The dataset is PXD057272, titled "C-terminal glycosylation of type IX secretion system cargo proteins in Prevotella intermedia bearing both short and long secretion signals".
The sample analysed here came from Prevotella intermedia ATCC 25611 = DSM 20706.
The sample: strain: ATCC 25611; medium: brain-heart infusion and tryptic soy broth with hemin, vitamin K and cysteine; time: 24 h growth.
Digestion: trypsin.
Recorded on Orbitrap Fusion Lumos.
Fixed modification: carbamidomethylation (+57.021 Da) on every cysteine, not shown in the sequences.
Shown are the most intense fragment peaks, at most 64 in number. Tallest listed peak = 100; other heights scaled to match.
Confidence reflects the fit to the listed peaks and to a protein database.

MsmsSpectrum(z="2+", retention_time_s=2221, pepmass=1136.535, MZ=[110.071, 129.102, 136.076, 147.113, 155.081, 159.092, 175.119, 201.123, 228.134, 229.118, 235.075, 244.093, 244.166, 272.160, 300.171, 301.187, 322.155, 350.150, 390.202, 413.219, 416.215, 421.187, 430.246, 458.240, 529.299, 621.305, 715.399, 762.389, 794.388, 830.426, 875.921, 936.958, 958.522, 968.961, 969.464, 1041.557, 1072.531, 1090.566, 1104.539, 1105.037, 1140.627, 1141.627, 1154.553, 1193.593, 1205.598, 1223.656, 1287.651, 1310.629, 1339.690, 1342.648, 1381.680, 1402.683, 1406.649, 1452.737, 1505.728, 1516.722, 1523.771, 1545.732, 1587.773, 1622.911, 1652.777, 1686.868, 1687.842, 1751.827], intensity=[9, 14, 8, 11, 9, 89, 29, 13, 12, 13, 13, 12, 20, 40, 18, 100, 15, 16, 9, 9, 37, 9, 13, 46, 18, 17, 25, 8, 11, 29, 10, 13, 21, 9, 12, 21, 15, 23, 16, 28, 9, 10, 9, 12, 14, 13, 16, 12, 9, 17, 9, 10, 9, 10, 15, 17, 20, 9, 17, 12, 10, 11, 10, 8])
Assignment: SAIWYANDM[Oxidation]VM[Oxidation]KDSVIDGPK
Probability correct: 0.99
Other contenders: none found
Monoisotopic mass: 2271.0552 Da; Matched intensity: 61%; Bonds covered: 11 of 19; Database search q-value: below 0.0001; Stretches of unproven order: S1-I3, A6-M11, S14-V15
Annotation:
y1-H2O: 129.10
imm(Y): 136.08
y1: 147.11
internal-GP: 155.08
imm(W): 159.09
internal-ID-CO: 201.12
internal-ID: 229.12
y2: 244.17
b3: 272.16
internal-IW: 300.17
y3: 301.19
internal-WY-CO: 322.16
internal-WY: 350.15
y4: 416.22
internal-WYA: 421.19
a4: 430.25
b4: 458.24
y5: 529.30
b5: 621.31
y7: 715.40
y8: 830.43
y9: 958.52
y10-CH4SO: 1041.56
precursor-CH4SO 2+: 1104.54
precursor-CH4SO 2+ isotope: 1105.04
y11-CH4SO: 1140.63
y11-CH4SO isotope: 1141.63
y13-CH4SO: 1402.68
y15-CH4SO: 1587.77